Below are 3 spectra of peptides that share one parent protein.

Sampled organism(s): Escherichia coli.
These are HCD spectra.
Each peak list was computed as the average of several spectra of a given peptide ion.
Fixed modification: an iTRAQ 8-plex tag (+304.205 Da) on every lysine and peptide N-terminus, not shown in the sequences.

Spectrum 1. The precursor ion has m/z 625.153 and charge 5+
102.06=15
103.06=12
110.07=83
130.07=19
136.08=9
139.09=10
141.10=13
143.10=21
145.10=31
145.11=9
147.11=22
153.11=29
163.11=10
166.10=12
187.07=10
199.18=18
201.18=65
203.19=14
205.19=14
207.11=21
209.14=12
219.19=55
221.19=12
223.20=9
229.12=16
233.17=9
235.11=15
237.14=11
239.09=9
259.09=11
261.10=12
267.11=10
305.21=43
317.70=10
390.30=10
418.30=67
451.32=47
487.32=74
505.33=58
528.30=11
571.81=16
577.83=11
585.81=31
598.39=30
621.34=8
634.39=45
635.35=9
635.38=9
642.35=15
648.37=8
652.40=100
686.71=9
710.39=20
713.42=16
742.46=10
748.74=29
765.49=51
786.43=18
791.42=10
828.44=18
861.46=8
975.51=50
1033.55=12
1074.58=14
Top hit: ISFLIDADGKIEHVFDDFK (near certain)
Peak labels: 102.06 imm E, 110.07 imm H, 187.07 DA internal, 207.11 SF-CO internal, 209.14 HV-CO internal, 229.12 ID internal, 235.11 SF internal, 237.14 HV internal, 267.11 EH internal, 305.21 tag ion, 390.30 a1, 418.30 b1, 451.32 y1, 487.32 b2-H2O, 505.33 b2, 598.39 y2, 634.39 b3-H2O, 635.38 b3-H2O 13C, 648.37 y11^3+, 652.40 b3, 686.71 y12^3+, 710.39 y13^3+, 713.42 y3, 748.74 y14^3+, 765.49 b4, 786.43 y15^3+, 828.44 y4, 975.51 y5, 1074.58 y6

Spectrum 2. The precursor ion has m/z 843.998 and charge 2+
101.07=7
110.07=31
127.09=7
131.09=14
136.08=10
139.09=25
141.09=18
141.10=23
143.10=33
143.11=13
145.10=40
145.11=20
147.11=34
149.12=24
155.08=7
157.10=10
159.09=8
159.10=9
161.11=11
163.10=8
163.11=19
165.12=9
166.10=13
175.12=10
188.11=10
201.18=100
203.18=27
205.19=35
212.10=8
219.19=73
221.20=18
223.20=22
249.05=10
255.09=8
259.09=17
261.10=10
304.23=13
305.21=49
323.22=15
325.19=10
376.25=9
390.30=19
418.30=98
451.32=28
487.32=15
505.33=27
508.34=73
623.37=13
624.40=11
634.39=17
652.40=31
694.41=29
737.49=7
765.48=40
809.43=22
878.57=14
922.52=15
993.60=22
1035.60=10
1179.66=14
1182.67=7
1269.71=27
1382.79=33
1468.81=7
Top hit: ISFLIDADGK (near certain)
Peak labels: 305.21 tag ion, 390.30 a1, 418.30 b1, 451.32 y1, 487.32 b2-H2O, 505.33 b2, 508.34 y2, 623.37 y3, 624.40 a3, 634.39 b3-H2O, 652.40 b3, 694.41 y4, 737.49 a4, 765.48 b4, 809.43 y5, 878.57 b5, 922.52 y6, 993.60 b6, 1035.60 y7, 1179.66 b8, 1182.67 y8, 1269.71 y9

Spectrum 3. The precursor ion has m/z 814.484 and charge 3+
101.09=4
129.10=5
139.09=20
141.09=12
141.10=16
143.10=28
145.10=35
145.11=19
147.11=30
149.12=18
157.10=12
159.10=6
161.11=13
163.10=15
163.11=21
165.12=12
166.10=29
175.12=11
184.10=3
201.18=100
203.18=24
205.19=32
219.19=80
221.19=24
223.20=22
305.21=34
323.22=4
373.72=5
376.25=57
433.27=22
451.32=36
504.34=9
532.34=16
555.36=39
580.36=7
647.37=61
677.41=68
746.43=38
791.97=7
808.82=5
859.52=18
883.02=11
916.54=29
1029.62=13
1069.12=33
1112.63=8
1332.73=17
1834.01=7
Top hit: AGVDVLGISTDKPEK (near certain)
Peak labels: 305.21 tag ion, 376.25 b1, 433.27 b2, 451.32 y1, 504.34 a3, 532.34 b3, 555.36 y4^2+, 580.36 y2, 647.37 b4, 677.41 y3, 746.43 b5, 791.97 y9^2+, 859.52 b6, 883.02 b12^2+, 916.54 b7, 1029.62 b8, 1332.73 b11

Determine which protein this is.
Peroxiredoxin Bcp (bcp, P0AE52).

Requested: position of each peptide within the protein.
AGVDVLGISTDKPEK (63-77), ISFLIDADGK (122-131), ISFLIDADGKIEHVFDDFK (122-140).

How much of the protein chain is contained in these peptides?
Coverage by residue: 34 of 156 (22%).